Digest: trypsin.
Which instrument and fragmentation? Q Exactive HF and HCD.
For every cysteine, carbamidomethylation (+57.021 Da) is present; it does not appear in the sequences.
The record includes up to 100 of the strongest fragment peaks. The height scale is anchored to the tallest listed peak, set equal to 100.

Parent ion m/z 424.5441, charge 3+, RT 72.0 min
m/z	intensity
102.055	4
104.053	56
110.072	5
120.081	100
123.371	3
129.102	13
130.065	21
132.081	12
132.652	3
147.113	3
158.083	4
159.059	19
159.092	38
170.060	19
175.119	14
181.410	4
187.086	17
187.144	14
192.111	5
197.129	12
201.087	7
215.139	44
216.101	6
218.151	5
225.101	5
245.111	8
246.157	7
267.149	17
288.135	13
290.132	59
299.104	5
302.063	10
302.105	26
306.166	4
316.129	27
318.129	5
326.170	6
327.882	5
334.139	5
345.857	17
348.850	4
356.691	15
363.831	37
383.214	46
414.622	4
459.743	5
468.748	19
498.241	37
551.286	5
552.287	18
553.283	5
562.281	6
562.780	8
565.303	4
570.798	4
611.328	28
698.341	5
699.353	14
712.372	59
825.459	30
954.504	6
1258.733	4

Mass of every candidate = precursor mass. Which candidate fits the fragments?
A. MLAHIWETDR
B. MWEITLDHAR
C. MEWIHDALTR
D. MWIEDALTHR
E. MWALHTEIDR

MWEITLDHAR (B). Matched b and y ions stand at 2 for A, 13 for B, 5 for C, 6 for D and 4 for E.

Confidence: 0.99
Interpreted peaks:
102.06  E immonium
104.05  M immonium
110.07  H immonium
159.09  W immonium
175.12  y1
187.14  IT-CO internal
192.11  y3^2+
197.13  IT-H2O internal
215.14  IT internal
246.16  y2
288.14  WE-CO internal
290.13  a2
306.17  y5^2+
316.13  WE internal
318.13  b2
356.69  y6^2+
383.21  y3
468.75  y8-H2O^2+
498.24  y4
562.28  y9-NH3^2+
562.78  y9-NH3^2+ isotope
570.80  y9^2+
611.33  y5
712.37  y6
825.46  y7
954.50  y8